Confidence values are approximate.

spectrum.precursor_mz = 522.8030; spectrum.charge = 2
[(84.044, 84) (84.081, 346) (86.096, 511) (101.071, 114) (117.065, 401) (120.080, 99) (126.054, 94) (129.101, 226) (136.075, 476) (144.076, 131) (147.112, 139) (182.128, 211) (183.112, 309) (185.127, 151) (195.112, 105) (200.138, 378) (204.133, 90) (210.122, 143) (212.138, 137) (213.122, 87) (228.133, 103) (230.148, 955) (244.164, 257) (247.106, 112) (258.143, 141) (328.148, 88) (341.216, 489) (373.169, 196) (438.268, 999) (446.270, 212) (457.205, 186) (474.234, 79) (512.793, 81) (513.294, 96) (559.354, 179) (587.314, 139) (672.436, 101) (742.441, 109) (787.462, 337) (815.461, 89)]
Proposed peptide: (+57.02)-SLDLLGLEK (weak, 60%)
Precursor neutral mass: 1043.591 Da
Peak annotations: 84.04: immonium E-18; 84.08: immonium K-17; 86.10: immonium L/I; 117.07: a1; 129.10: y1-18; 147.11: y1; 230.15: a2; 258.14: b2; 373.17: b3; 446.27: y4; 559.35: y5; 672.44: y6; 787.46: y7

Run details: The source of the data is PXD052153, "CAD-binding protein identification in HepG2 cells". The sample originates from Homo sapiens. Sample conditions: strain: HepG2; material: cell lysate; genotype: stable expression of FLAG-tagged CAD; treatment: pull-down with bait FLAG-CAD; extract: anti-FLAG M2 affinity purification, on-bead tryptic digest. Proteins were cut into peptides with trypsin. Tandem mass spectra were obtained on Q Exactive by means of HCD fragmentation.